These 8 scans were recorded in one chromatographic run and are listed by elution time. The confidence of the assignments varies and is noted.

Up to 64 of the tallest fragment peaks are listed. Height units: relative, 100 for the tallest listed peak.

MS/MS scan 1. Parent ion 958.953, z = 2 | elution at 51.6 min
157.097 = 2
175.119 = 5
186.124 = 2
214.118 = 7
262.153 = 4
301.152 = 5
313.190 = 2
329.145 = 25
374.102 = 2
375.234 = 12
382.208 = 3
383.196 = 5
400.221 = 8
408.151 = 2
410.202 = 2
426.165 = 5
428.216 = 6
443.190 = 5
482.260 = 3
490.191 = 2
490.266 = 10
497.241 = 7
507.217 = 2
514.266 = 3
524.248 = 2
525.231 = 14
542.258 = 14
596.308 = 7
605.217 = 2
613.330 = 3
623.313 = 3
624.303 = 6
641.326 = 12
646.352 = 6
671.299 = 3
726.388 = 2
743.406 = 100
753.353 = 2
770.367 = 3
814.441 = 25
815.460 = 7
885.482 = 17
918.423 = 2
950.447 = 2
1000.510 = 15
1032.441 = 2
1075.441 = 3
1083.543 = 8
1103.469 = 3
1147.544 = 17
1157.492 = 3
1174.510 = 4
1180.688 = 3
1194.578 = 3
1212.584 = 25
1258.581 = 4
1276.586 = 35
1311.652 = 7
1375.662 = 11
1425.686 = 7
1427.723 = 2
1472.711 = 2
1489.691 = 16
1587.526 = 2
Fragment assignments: 175.119 = y1 +R | 262.153 = y2 +S | 375.234 = y3 +L | 490.266 = y4 +D | 646.352 = y6 +GV | 743.406 = y7 +P | 814.441 = y8 +A | 885.482 = y9 +A | 1000.510 = y10 +D | 1147.544 = y11 +M(+15.99) | 1276.586 = y12 +E | 1375.662 = y13 +V | 1489.691 = y14 +N | 157.097 = b2 +VG | 214.118 = b3 +G | 329.145 = b4 +D | 428.216 = b5 +V | 542.258 = b6 +N | 641.326 = b7 +V | 770.367 = b8 +E | 1032.441 = b10 +M(+15.99)D | 1103.469 = b11 +A | 1174.510 = b12 +A | 726.388 = y7-NH3 | 1083.543 = y11-CH4SO | 1212.584 = y12-CH4SO | 1258.581 = y12-H2O | 1311.652 = y13-CH4SO | 410.202 = b5-H2O | 524.248 = b6-H2O | 525.231 = b6-NH3 | 623.313 = b7-H2O | 624.303 = b7-NH3 | 753.353 = b8-NH3 | 1157.492 = b12-NH3 | 186.124 = a3 | 301.152 = a4 | 400.221 = a5 | 514.266 = a6 | 613.330 = a7 | 950.447 = parent-NH3^2+ | 313.190 = int. VNV | 482.260 = int. PGVDL
Call: VGGDVNVEM(+15.99)DAAPGVDLSR (confidence 0.99)
Calculated monoisotopic mass: 1915.8946 Da
Backbone bonds with an ion: 16 of 18
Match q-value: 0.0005

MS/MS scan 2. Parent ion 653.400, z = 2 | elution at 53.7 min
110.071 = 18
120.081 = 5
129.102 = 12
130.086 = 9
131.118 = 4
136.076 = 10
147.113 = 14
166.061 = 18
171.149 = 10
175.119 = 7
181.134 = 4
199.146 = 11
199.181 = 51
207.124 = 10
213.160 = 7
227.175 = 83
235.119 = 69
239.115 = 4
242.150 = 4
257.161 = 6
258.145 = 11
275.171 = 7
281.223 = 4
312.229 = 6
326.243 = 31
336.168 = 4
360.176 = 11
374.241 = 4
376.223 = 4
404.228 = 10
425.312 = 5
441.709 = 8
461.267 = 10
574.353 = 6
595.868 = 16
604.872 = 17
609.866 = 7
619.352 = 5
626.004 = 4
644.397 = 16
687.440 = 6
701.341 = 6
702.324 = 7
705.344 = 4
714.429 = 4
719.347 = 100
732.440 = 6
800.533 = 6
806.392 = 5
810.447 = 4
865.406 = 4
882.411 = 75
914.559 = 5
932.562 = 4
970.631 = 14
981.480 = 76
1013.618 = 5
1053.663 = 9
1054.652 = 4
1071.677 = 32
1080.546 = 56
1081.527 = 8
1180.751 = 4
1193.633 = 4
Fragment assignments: 147.113 = y1 +K | 275.171 = y2 +Q | 374.241 = y3 +V | 461.267 = y4 +S | 574.353 = y5 +L | 687.440 = y6 +L | 800.533 = y7 +L | 970.631 = y9 +GL | 1071.677 = y10 +T | 604.872 = y11^2+ +H | 235.119 = b2 +PH | 336.168 = b3 +T | 619.352 = b6 +GLL | 732.440 = b7 +L | 932.562 = b9 +LS | 129.102 = y1-H2O | 130.086 = y1-NH3 | 257.161 = y2-H2O | 258.145 = y2-NH3 | 1053.663 = y10-H2O | 1054.652 = y10-NH3 | 595.868 = y11-H2O^2+ | 714.429 = b7-H2O | 1013.618 = b10-H2O | 207.124 = a2 | 644.397 = parent-H2O^2+ | 110.071 = imm(H)
Call: PHTGLLLLSVQK (confidence 0.99)
Calculated monoisotopic mass: 1304.7816 Da
Backbone bonds with an ion: 10 of 11
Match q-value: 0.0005

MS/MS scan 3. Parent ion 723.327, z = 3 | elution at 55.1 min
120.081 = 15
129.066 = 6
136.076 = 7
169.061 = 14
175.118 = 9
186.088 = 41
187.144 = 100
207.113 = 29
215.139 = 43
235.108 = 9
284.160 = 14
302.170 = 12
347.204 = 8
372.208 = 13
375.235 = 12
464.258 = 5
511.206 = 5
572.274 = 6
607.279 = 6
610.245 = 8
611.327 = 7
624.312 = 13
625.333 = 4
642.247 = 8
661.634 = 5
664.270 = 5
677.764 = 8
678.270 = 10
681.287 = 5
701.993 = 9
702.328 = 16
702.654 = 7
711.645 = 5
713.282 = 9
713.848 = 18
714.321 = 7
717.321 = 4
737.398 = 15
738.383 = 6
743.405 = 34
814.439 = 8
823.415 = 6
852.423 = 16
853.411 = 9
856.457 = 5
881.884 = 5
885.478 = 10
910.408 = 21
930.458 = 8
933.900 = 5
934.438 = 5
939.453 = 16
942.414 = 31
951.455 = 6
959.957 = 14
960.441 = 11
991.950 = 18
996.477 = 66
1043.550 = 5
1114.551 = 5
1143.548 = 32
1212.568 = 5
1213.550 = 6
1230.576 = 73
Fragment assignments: 175.118 = y1 +R | 375.235 = y3 +LS | 743.405 = y7 | 372.208 = y7^2+ | 814.439 = y8 +A | 885.478 = y9 +A | 942.414 = y18^2+ | 991.950 = y19^2+ +V | 661.634 = y19^3+ | 186.088 = b2 +GQ | 933.900 = y18-NH3^2+ | 169.061 = b2-NH3 | 701.993 = parent-CH4SO^3+ | 717.321 = parent-H2O^3+ | 702.328 = parent-CH4SO^3+ 13C
Call: GQVGGEINVEM(+15.99)DAAPGVDLSR and a potassium ion in place of a proton (+37.956 Da), position not fixed by the fragments (confidence 0.40)

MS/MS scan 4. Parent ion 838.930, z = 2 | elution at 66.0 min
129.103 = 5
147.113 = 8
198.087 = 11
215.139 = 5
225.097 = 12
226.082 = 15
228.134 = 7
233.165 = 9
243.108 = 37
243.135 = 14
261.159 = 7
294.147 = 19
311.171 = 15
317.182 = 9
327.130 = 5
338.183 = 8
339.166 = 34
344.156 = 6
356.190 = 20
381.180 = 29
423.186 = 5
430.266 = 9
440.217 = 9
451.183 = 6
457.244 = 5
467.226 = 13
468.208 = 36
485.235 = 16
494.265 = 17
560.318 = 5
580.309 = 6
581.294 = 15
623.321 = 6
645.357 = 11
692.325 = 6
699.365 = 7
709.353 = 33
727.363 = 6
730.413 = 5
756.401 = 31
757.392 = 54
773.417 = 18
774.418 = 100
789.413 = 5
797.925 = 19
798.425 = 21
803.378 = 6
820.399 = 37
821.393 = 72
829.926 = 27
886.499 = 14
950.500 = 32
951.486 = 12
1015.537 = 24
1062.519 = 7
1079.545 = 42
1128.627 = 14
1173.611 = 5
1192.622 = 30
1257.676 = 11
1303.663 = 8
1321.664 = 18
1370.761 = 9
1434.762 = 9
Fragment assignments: 147.113 = y1 +K | 294.147 = y2 +M(+15.99) | 381.180 = y3 +S | 494.265 = y4 +L | 709.353 = y6 +SQ | 950.500 = y8 +LQ | 1079.545 = y9 +E | 1192.622 = y10 +I | 1321.664 = y11 +E | 1434.762 = y12 +L | 243.108 = b2 +QN | 356.190 = b3 +L | 485.235 = b4 +E | 727.363 = b6 +IE | 129.103 = y1-H2O | 317.182 = y3-CH4SO | 430.266 = y4-CH4SO | 645.357 = y6-CH4SO | 692.325 = y6-NH3 | 773.417 = y7-CH4SO | 886.499 = y8-CH4SO | 1015.537 = y9-CH4SO | 1062.519 = y9-NH3 | 1128.627 = y10-CH4SO | 1257.676 = y11-CH4SO | 1303.663 = y11-H2O | 1370.761 = y12-CH4SO | 225.097 = b2-H2O | 226.082 = b2-NH3 | 338.183 = b3-H2O | 339.166 = b3-NH3 | 467.226 = b4-H2O | 468.208 = b4-NH3 | 580.309 = b5-H2O | 581.294 = b5-NH3 | 951.486 = b8-NH3 | 457.244 = a4 | 699.365 = a6 | 829.926 = parent-H2O^2+ | 215.139 = int. LE-CO | 228.134 = int. NL | 243.135 = int. LE | 344.156 = int. QSQ
Call: QNLEIELQSQLSM(+15.99)K (confidence 0.99)
Calculated monoisotopic mass: 1675.8451 Da
Backbone bonds with an ion: 10 of 13
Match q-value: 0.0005

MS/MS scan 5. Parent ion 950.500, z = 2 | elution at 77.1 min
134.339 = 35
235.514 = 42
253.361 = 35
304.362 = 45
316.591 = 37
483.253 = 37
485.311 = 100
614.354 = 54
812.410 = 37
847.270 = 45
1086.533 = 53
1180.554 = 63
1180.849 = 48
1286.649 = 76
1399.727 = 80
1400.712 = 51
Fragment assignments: 485.311 = y4 | 1086.533 = y9 | 1399.727 = y12 +ISL | 614.354 = b7 | 1286.649 = b13 | 483.253 = b6-H2O
Call: TSAAGIISLLDEDEPQLK (confidence 0.90)
Calculated monoisotopic mass: 1898.9837 Da
Backbone bonds with an ion: 5 of 17
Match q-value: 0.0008

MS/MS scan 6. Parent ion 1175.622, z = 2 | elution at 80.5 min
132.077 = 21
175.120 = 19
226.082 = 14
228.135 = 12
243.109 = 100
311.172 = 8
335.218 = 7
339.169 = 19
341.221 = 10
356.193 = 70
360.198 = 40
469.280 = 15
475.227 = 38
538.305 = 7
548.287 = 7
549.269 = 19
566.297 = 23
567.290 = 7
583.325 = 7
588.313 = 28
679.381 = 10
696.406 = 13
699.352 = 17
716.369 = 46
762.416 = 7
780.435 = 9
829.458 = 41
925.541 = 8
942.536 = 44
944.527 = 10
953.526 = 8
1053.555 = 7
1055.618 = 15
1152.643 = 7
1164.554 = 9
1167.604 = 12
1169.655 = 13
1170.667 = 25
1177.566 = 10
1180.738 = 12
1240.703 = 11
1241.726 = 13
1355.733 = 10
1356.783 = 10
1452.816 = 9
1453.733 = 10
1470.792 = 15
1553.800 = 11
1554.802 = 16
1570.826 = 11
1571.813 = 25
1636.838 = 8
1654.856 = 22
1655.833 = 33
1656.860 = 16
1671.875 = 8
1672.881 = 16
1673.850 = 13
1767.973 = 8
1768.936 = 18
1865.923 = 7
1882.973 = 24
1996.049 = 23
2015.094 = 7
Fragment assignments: 175.120 = y1 +R | 360.198 = y3 +NA | 475.227 = y4 +D | 588.313 = y5 +I | 716.369 = y6 +Q | 829.458 = y7 +L | 942.536 = y8 +L | 1055.618 = y9 +I | 1169.655 = y10 +N | 1240.703 = y11 +A | 1570.826 = y14 +TDN | 1671.875 = y15 +T | 243.109 = b2 +NQ | 356.193 = b3 +I | 469.280 = b4 +L | 566.297 = b5 +N(-17.03) | 679.381 = b6 +L | 780.435 = b7 +T | 699.352 = y6-NH3 | 1152.643 = y10-NH3 | 1553.800 = y14-NH3 | 1654.856 = y15-NH3 | 226.082 = b2-NH3 | 339.169 = b3-NH3 | 548.287 = b5-H2O | 549.269 = b5-NH3 | 762.416 = b7-H2O | 1164.554 = b11-NH3 | 228.135 = int. NI | 341.221 = int. NIL | 1554.802 = y14-NH3 13C
Call: NQILN(-17.03)LTTDNANILLQIDNAR (confidence 0.50) / NQILNLTTDN(-17.03)ANILLQIDNAR (confidence 0.10)
The peaks do not settle the modification site.

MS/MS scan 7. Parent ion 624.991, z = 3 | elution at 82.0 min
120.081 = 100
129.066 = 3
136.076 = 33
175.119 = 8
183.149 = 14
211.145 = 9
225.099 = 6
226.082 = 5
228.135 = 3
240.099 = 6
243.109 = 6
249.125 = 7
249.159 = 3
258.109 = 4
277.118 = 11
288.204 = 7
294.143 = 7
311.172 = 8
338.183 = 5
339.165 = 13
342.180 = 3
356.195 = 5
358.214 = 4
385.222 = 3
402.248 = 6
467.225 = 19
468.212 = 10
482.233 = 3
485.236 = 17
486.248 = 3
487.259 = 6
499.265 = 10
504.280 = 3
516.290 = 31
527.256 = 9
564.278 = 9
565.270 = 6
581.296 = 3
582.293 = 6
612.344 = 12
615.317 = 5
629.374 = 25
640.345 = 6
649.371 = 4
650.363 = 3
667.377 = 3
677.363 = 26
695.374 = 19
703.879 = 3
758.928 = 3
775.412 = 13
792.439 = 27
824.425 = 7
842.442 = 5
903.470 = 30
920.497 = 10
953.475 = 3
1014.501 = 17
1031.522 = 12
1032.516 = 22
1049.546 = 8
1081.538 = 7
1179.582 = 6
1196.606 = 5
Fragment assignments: 175.119 = y1 +R | 288.204 = y2 +L | 402.248 = y3 +N | 516.290 = y4 +N | 629.374 = y5 +I | 792.439 = y6 +Y | 920.497 = y7 +Q | 1031.522 = y8 +E(-18.01) | 243.109 = b2 +QN | 356.195 = b3 +L | 485.236 = b4 +E | 582.293 = b5 +P | 695.374 = b6 +L | 842.442 = b7 +F | 953.475 = b8 +E(-18.01) | 1081.538 = b9 +Q | 385.222 = y3-NH3 | 499.265 = y4-NH3 | 612.344 = y5-NH3 | 775.412 = y6-NH3 | 903.470 = y7-NH3 | 1014.501 = y8-NH3 | 225.099 = b2-H2O | 226.082 = b2-NH3 | 338.183 = b3-H2O | 339.165 = b3-NH3 | 467.225 = b4-H2O | 468.212 = b4-NH3 | 564.278 = b5-H2O | 677.363 = b6-H2O | 824.425 = b7-H2O | 667.377 = a6 | 183.149 = int. PL-CO | 211.145 = int. PL | 228.135 = int. NL | 240.099 = int. E(-18.01)Q | 342.180 = int. INN | 358.214 = int. PLF | 487.259 = int. EPLF | 120.081 = imm(F) | 136.076 = imm(Y)
Call: QNLEPLFE(-18.01)QYINNLR (confidence 0.90)
Calculated monoisotopic mass: 1871.9530 Da
Backbone bonds with an ion: 13 of 14

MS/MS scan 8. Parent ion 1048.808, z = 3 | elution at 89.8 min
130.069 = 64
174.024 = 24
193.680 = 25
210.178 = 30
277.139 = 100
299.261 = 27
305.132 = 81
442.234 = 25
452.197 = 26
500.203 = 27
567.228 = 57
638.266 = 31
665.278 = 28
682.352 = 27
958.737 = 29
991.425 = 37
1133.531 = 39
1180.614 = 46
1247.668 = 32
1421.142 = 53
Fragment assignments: 305.132 = b2 +(+26.02)-MF | 452.197 = b3 +F | 567.228 = b4 +D | 638.266 = b5 +A | 1133.531 = y10-NH3 | 130.069 = a1 | 277.139 = a2
Call: (+26.02)-MFFDAELSQMQTHVSDTSVVLSM(+15.99)DNNR (confidence 0.30) / (+26.02)-MFFDAELSQM(+15.99)QTHVSDTSVVLSMDNNR (confidence 0.10)
The peaks do not settle the modification site.

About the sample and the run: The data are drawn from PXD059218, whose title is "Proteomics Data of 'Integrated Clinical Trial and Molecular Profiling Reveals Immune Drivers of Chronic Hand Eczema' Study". The sample comes from Homo sapiens. 4-mm lesional hand skin biopsies (or serum); trypsin digestion; label-free shotgun LC-MS/MS on an Orbitrap Exploris 480. Enzyme: trypsin. Instrument: Orbitrap Exploris 480; fragmentation: HCD.